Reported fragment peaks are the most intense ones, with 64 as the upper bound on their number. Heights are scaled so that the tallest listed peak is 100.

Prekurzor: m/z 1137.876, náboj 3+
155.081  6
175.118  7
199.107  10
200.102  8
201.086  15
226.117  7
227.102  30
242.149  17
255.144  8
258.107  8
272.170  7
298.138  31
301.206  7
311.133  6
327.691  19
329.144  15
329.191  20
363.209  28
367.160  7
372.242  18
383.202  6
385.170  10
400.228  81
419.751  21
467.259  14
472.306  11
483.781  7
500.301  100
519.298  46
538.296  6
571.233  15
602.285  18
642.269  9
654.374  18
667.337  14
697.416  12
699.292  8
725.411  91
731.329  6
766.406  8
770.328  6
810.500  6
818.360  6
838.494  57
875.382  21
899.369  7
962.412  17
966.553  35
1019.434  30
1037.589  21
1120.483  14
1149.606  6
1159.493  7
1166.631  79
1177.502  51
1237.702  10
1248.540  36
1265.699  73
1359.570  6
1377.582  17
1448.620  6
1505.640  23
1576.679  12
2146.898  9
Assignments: y1 at 175.118; y2 at 272.170; y3 at 329.191; y4 at 400.228; y6 at 602.285; y7 at 731.329; y8 at 818.360; y9 at 875.382; y10 at 962.412; y11 at 1019.434; y12 at 1120.483; y13 at 1177.502; y14 at 1248.540; y15 at 1377.582; y16 at 1448.620; y17 at 1505.640; y18 at 1576.679; y24 at 2146.898; b1 at 301.206; b2 at 372.242; b3 at 500.301; b5 at 654.374; b6 at 725.411; b7 at 838.494; b8 at 966.553; b9 at 1037.589; b10 at 1166.631; b11 at 1265.699; y2-NH3 at 255.144; y4-NH3 at 383.202; y13-H2O at 1159.493; y15-H2O at 1359.570; b10-NH3 at 1149.606; a3 at 472.306; a6 at 697.416; a7 at 810.500; a11 at 1237.702; internal PG at 155.081; internal PE-CO at 199.107; internal AQ at 200.102; internal AE at 201.086; internal QP at 226.117; internal PE at 227.102; internal LQ at 242.149; internal GEA at 258.107; internal PEA at 298.138; internal QAE-H2O at 311.133; internal QAE at 329.144; internal PEAS at 385.170; internal PGALQ at 467.259; internal PGALQA at 538.296; internal PEASGE at 571.233
Likeliest peptide: [+229.1629]-AAQPGALQAEVPEASGEAGAEAGTGSGSESDAGPR - 99%
Monoisotopic mass: 3410.6025 Da
Explained intensity: 86%
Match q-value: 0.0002
Protein match: Central pair complex 1 (CPC1, Q6J4H1)
Measured neutral mass: 3410.606 Da
Residues the ladder does not order: P4-G5, P12-E17, S30-D31

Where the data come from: Sample source (organism): Chlamydomonas reinhardtii. Experimental condition: method: TMT 6-plex, Q Exactive Plus. Digested with trypsin. The method of fragmentation was HCD.